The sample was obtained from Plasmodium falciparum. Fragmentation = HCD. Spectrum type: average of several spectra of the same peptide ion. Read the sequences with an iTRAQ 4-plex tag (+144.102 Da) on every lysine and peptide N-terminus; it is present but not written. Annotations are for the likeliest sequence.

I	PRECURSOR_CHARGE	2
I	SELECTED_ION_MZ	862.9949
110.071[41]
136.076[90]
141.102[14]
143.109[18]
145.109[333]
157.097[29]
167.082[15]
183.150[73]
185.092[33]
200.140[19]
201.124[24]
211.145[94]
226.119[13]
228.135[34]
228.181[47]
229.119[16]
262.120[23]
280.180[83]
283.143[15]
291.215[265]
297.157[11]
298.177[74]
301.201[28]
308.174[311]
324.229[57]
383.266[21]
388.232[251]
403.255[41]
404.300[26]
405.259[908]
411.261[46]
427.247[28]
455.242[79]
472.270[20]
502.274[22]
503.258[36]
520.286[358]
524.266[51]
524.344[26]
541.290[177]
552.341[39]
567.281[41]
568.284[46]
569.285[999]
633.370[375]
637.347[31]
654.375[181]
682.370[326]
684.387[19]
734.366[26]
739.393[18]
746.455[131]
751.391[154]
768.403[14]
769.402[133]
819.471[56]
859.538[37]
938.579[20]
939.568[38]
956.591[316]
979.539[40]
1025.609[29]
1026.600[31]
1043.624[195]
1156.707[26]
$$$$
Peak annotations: 291.215 -> y1; 405.259 -> y2; 520.286 -> y3; 633.370 -> y4; 746.455 -> y5; 859.538 -> y6; 956.591 -> y7; 1043.624 -> y8; 1156.707 -> y9; 308.174 -> b1; 455.242 -> b2; 569.285 -> b3; 682.370 -> b4; 769.402 -> b5; 979.539 -> b7; 388.232 -> y2-NH3; 502.274 -> y3-H2O; 503.258 -> y3-NH3; 938.579 -> y7-H2O; 939.568 -> y7-NH3; 1025.609 -> y8-H2O; 1026.600 -> y8-NH3; 751.391 -> b5-H2O; 280.180 -> a1; 427.247 -> a2; 541.290 -> a3; 654.375 -> a4; 157.097 -> internal-SP-CO; 167.082 -> internal-SP-H2O; 183.150 -> internal-PL-CO; 185.092 -> internal-SP; 200.140 -> internal-NI-CO; 201.124 -> internal-IS; 211.145 -> internal-PL; 228.135 -> internal-NI; 229.119 -> internal-ID; 262.120 -> internal-FN; 298.177 -> internal-ISP; 324.229 -> internal-PLI; 411.261 -> internal-ISPL; 552.341 -> internal-PLIID; 136.076 -> imm Y; 145.109 -> tag ion
Leading candidate: YFNISPLIIDNK 99%
Share of listed intensity explained: 91%